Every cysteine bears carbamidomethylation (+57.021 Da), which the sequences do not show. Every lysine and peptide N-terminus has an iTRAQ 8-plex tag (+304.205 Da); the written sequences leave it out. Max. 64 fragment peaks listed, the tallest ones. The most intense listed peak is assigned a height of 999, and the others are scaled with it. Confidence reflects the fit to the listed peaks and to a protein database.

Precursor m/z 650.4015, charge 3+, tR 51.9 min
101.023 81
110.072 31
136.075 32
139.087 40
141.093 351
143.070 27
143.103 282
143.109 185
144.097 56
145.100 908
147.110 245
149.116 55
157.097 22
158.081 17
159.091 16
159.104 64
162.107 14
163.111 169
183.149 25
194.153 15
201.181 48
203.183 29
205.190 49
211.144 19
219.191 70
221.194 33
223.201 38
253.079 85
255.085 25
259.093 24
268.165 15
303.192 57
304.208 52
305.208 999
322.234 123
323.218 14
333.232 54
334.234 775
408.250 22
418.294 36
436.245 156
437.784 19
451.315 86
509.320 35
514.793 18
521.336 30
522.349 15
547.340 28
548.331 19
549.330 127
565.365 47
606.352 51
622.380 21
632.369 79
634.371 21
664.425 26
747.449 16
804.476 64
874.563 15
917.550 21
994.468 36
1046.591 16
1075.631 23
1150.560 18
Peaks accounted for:
y1 +K 451.315
y2 +N 565.365
y3 +V 664.425
y5 +PL 874.563
y5++ 437.784
b1 +L 418.294
b2 +E 547.340
b3 +S 634.371
b4 +L 747.449
b5 +G 804.476
b6 +I 917.550
b8 +TG 1075.631
y2-NH3 548.331
Best match: LESLGITGPLVNK, fairly high
Modifications: only the fixed ones | Calculated mass: 1948.1818 Da | Intensity explained: 7% | Specificity: one end was not made by the enzyme | Residues whose order the peaks leave open: T7-G8, P9-L10

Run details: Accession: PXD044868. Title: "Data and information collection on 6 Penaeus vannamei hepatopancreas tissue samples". Source species: Penaeus vannamei. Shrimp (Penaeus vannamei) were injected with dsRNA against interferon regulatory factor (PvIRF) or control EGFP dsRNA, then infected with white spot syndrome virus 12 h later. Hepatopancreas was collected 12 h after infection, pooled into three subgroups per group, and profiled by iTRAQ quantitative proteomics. Experimental condition: material: hepatopancreas; treatment: white spot syndrome virus infection; time: 12 h post infection. Enzymatic digestion was performed using trypsin. Instrument used: Q Exactive HF.